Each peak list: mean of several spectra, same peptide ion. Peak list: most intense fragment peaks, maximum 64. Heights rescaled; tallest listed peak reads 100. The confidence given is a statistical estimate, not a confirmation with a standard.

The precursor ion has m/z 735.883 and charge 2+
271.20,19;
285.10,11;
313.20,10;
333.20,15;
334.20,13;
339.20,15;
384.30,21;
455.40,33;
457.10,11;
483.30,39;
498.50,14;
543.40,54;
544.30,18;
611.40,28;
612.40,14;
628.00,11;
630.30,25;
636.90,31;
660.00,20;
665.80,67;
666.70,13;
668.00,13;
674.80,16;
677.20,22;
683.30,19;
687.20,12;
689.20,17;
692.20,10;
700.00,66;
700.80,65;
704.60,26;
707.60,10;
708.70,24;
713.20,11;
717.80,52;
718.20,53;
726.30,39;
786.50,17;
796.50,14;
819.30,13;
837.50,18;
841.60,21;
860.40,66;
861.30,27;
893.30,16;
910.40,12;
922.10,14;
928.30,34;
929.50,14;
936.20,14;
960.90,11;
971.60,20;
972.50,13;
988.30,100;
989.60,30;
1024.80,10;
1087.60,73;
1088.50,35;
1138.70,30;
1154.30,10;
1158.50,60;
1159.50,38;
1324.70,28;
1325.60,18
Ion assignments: 333.20 (y2); 543.40 (y4); 630.30 (y5); 860.40 (y7); 988.30 (y8); 1087.60 (y9); 1158.50 (y10); 313.20 (b4); 384.30 (b5); 483.30 (b6); 611.40 (b7); 726.30 (b8); 841.60 (b9); 928.30 (b10); 1138.70 (b12); 1324.70 (b13); 910.40 (b10-H2O); 285.10 (a4); 544.30 (y4 isotope); 612.40 (b7 isotope); 861.30 (y7 isotope); 1088.50 (y9 isotope); 1159.50 (y10 isotope); 1325.60 (b13 isotope)
Interpretation: AGAIAVQDDSPLWK (near certain)
Mods: none | Formula: C66H103N17O21 | Theoretical neutral mass: 1469.7514 Da | Matched intensity: 48% | Species: Schizosaccharomyces pombe | Stretches of unproven order: A1-I4, P11-L12

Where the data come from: The sample comes from Schizosaccharomyces pombe. The peptide ions were fragmented by CID. MS2 resolution: low (0.5 m/z tolerance).